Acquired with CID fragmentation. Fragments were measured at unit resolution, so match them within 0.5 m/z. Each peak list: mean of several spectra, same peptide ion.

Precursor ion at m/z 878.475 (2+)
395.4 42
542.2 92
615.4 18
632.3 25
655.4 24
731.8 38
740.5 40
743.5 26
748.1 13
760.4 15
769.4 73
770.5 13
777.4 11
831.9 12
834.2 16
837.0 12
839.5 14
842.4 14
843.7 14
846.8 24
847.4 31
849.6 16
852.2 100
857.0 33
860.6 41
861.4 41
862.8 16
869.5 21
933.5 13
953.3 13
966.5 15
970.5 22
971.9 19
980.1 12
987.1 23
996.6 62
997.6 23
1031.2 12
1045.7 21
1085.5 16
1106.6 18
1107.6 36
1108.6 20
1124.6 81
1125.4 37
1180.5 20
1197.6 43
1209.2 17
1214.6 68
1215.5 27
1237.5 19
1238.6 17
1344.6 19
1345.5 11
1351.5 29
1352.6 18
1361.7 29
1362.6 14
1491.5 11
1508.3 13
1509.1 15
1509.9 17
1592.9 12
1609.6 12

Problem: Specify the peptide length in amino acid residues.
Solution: Peptide length = 14 residues.

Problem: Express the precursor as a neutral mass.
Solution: It is 1754.935 Da, since (m/z − 1.00728) × 2 gives that value.

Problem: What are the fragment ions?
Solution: y3 = 395.4, y4 = 542.2, b5-NH3 = 615.4, b5 = 632.3, y5 = 655.4, y12 2+ = 740.5, b6-NH3 = 743.5, b6 = 760.4, y6 = 769.4, y6 M+1 = 770.5, precursor-H2O 2+ = 869.5, b8-NH3 = 970.5, y8 = 996.6, y8 M+1 = 997.6, y9-H2O = 1106.6, y9-NH3 = 1107.6, y9-NH3 M+1 = 1108.6, y9 = 1124.6, y9 M+1 = 1125.4, b10-NH3 = 1197.6, b10 = 1214.6, b10 M+1 = 1215.5, b11-NH3 = 1344.6, b11-NH3 M+1 = 1345.5, b11 = 1361.7, b11 M+1 = 1362.6

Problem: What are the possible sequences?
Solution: LYQNLQNLNIFFTK
Match probability: 0.99
Next best: none

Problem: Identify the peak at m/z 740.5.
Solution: The peak at m/z 740.5 comes from y12 2+, that is, the last 12 residues (QNLQNLNIFFTK), charge 2+.

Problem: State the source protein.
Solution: PITH domain-containing protein P35G2.02 (SPBP35G2.02, Q9P7A1), residues 141 to 154.

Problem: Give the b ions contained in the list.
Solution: b5, b6, b10 and b11.

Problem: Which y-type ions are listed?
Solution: y3, y4, y5, y6, y8, y9 and y12.